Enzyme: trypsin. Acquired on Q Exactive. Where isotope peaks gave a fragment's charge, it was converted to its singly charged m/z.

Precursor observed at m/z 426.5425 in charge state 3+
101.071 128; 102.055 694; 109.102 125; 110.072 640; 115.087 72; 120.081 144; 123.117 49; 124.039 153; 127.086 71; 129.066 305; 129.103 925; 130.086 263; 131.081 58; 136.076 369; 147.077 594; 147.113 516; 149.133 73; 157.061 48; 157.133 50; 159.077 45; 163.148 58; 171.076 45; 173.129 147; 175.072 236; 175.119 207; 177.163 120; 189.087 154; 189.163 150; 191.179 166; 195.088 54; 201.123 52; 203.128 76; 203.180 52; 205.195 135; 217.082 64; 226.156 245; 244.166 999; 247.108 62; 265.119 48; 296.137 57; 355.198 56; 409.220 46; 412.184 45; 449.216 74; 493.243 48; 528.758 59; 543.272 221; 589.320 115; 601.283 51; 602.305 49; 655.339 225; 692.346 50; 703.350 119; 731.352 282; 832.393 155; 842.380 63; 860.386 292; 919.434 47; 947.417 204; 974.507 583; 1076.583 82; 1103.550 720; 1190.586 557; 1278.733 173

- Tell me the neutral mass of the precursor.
  1276.606 Da, the result of (m/z minus 1.00728) times 3.

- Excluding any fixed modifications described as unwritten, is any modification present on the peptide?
  Modifications to report: none.

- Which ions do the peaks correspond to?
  {"Imm-Q": 101.071, "Imm-E": 102.055, "y1-18": 129.103, "y1-17": 130.086, "Imm-Y": 136.076, "a2": 147.077, "y1": 147.113, "b2-18": 157.061, "b2": 175.072, "int SE-28": 189.087, "int SE": 217.082, "y2-18": 226.156, "y2": 244.166, "y3-18": 355.198, "int PGQE": 412.184, "int EYR": 449.216, "y9-18^2": 543.272, "y6": 655.339, "y8": 974.507, "y9": 1103.550, "y10": 1190.586}

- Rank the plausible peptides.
  SSEYRPGQEPK (prob. 0.99)

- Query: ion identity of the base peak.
  The peak at m/z 244.166 is the ion y2, which here means the last 2 residues (PK), charge 1+.

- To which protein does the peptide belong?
  Dynein heavy chain, putative (Tb03.27F10.490, Q57WX6), residues 4509 to 4519.

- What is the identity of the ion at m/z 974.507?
  At m/z 974.507: y8, corresponding to the last 8 residues (YRPGQEPK), charge 1+.

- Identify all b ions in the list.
  b2.